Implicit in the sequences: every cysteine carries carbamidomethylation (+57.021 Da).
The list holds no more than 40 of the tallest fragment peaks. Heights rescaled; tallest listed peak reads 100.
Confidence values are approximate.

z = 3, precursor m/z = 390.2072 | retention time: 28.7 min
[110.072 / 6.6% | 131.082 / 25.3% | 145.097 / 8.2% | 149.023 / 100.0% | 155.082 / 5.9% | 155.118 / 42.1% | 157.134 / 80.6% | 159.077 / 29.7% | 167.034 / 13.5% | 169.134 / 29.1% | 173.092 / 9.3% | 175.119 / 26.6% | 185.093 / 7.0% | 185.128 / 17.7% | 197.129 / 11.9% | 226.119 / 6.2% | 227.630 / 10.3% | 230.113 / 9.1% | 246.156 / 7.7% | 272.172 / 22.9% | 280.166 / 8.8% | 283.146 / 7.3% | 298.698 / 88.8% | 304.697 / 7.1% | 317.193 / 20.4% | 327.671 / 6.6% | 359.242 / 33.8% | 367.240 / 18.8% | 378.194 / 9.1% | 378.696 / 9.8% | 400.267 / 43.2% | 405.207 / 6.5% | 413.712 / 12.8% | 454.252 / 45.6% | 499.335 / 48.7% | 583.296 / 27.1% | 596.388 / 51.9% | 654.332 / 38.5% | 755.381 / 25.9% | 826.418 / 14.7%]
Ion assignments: y1 +R = 175.12, y2 +A = 246.16, y3 +A = 317.19, y4 +H = 454.25, y4(2+) = 227.63, y5 +E = 583.30, y6 +A = 654.33, y6(2+) = 327.67, y7 +T = 755.38, y7(2+) = 378.19, y8 +A = 826.42, y8(2+) = 413.71, b2 +AL = 185.13, y5-H2O(2+) = 283.15, a2 = 157.13, SAA internal = 230.11, immonium H = 110.07
Match: ALSAATAEHAAR
How sure: 99%
Other possibilities: none in contention
Elemental formula: C48H81N17O17
Monoisotopic mass: 1167.5996 Da
Precursor error: +0.1 ppm
Species: Homo sapiens
Order taken from the database: A1-L2, S3-A4

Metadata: Sample from Homo sapiens. Fragmentation: HCD.